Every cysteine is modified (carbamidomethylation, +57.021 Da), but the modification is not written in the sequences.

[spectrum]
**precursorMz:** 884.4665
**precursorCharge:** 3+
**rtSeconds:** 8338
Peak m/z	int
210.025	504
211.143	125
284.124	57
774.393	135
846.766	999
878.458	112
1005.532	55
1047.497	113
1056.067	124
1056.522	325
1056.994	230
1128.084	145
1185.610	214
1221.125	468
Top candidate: LPADGSTATDVSHSTIRDHFVLLAK
ID confidence: 60%
Lower-ranked matches: something else - 40%
Observed mass: 2650.378 Da
Peaks accounted for:
211.143,b2
284.124,internal-PAD
846.766,y24 3+
878.458,precursor-H2O 3+
1005.532,y18 2+
1056.067,y19 2+
1128.084,y21 2+
1185.610,y22 2+
1221.125,y23 2+

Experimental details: Taxonomy: Pseudomonas putida KT2440. Recorded for this sample: strain: PaW85 (KT2440 isogenic); material: whole cells; genotype: truA deletion; medium: M9 glucose + casamino acids; time: mid-log phase. The digest was prepared with trypsin. The measurements were made on LTQ Orbitrap XL.